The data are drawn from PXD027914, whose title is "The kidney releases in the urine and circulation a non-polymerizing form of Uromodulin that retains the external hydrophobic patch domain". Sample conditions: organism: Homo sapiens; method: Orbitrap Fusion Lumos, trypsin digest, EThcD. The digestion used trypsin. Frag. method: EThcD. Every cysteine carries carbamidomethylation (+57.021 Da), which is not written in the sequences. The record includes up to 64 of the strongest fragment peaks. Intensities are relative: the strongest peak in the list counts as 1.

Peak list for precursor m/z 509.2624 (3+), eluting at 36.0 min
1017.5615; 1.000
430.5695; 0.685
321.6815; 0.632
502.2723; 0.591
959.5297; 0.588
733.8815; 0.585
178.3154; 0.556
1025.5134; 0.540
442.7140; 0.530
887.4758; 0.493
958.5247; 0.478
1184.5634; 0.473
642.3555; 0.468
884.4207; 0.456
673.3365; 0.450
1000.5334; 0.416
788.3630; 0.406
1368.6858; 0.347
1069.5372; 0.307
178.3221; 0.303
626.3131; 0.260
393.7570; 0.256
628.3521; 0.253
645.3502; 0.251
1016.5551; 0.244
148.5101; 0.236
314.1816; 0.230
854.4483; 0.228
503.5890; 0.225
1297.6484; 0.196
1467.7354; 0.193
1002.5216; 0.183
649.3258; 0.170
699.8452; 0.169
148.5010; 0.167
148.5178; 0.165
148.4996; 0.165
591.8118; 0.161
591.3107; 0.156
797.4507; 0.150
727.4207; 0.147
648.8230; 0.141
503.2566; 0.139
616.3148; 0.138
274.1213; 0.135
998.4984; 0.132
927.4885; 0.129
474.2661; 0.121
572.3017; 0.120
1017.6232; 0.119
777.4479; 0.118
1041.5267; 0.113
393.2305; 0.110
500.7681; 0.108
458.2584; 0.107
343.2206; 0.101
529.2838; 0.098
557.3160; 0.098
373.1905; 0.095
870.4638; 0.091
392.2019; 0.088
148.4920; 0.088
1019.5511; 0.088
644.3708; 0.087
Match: VNDRNGDLPADIAR
Match confidence: likely
Could also be: VNDRNGDIPADIAR, unlikely
The I/L forms fit the peaks equally well.
Precursor neutral mass: 1524.765 Da
What each peak is (best match): 321.6815 (y6 2+), 502.2723 (c4), 1025.5134 (z10), 442.7140 (b8 2+), 1184.5634 (c11), 642.3555 (y6), 884.4207 (b8), 673.3365 (c6), 788.3630 (c7), 1368.6858 (c13), 1069.5372 (c10), 854.4483 (z8), 503.5890 (precursor-NH3 3+), 1297.6484 (c12), 649.3258 (c12 2+), 591.8118 (z11 2+ iso1), 591.3107 (z11 2+), 648.8230 (z12 2+), 503.2566 (precursor-H2O 3+), 616.3148 (c5), 998.4984 (c9), 927.4885 (y9), 474.2661 (y4), 1041.5267 (y10), 343.2206 (z3), 529.2838 (z5), 870.4638 (y8)